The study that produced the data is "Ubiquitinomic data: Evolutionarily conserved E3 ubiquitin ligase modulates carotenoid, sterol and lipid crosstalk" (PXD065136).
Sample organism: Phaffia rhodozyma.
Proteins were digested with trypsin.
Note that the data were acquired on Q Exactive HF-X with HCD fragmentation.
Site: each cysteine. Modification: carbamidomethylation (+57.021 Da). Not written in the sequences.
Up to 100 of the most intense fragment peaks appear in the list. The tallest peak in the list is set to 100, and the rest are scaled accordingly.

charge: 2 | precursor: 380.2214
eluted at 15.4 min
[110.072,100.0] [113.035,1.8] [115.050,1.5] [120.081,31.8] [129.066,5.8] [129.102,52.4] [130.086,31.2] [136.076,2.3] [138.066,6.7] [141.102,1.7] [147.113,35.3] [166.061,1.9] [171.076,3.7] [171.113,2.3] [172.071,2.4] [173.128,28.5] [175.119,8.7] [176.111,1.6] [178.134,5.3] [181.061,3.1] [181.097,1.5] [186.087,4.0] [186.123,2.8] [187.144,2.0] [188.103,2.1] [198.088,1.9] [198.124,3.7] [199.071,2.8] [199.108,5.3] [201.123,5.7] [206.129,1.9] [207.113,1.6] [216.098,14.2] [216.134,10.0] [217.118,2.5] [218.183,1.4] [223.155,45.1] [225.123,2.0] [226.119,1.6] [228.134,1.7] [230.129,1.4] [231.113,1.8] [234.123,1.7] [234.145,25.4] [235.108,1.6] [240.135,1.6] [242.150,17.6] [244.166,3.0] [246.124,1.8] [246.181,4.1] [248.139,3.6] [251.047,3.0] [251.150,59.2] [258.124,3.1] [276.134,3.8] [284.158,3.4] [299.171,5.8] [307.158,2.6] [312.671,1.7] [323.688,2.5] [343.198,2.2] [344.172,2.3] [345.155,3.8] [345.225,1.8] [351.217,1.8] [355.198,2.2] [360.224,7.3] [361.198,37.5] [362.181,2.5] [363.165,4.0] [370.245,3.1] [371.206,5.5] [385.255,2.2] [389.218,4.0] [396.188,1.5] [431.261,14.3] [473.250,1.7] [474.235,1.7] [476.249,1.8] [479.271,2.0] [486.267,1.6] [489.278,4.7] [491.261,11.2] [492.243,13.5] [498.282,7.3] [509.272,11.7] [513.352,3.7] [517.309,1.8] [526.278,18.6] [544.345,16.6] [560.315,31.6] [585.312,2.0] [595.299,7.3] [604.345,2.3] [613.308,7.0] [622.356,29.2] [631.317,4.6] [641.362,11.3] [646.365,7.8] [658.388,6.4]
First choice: TNLANVK 0.99
Monoisotopic mass: 758.4287 Da; Error: -0.5 ppm; Cleavages seen: 6 of 6; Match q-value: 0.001; Protein match: Uncharacterized conserved protein (A0A0F7SSL6); Location: 31-37; Organism: Phaffia rhodozyma; Neutral mass: 758.428 Da
Matched peaks: 129.102 is y1-H2O; 130.086 is y1-NH3; 147.113 is y1; 188.103 is a2; 198.088 is b2-H2O; 199.071 is b2-NH3; 216.098 is b2; 216.134 is y4 2+; 246.181 is y2; 343.198 is y3-NH3; 360.224 is y3; 431.261 is y4; 544.345 is y5; 641.362 is y6-NH3; 658.388 is y6